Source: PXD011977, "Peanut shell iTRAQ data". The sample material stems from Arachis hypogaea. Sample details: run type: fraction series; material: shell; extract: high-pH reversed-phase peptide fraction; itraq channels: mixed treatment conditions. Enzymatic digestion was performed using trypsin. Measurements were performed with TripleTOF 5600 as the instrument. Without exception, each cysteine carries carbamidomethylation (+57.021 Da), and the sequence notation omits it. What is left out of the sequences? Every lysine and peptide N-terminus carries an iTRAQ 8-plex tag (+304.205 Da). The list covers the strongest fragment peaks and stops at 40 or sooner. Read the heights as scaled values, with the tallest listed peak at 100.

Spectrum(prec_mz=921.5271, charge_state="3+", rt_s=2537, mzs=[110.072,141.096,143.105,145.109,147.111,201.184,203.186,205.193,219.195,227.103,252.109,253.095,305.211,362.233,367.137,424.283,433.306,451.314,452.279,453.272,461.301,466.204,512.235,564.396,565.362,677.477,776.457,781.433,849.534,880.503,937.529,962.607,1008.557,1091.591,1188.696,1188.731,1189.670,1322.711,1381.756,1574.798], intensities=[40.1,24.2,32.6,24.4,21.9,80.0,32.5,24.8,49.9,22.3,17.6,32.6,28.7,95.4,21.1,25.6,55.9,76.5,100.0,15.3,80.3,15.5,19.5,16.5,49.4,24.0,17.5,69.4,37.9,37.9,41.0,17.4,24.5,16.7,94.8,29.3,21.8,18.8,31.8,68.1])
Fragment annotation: 452.279 -> b1, 1188.696 -> y8, 451.314 -> y1, 781.433 -> b4, 1574.798 -> b12, 433.306 -> y1-H2O, 565.362 -> b2, 937.529 -> b6, 110.072 -> imm(H), 849.534 -> y5, 880.503 -> b5, 1381.756 -> parent^2, 305.211 -> tag ion, 424.283 -> a1, 1008.557 -> b7, 677.477 -> y3, 512.235 -> internal-PEIGD, 1322.711 -> b10, 252.109 -> internal-NH, 962.607 -> y6, 1091.591 -> b8-H2O, 564.396 -> y2, 466.204 -> internal-VNHD
Putative peptide: FITDVGATVNHDPEIGDLLK
ID confidence: near certain
Alternatives: none in contention
PTMs: only the fixed ones
Bonds covered: 13 of 19
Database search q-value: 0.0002
Order taken from the database: T3-D4, T8-N10, H11-D12, P13-E14, G16-D17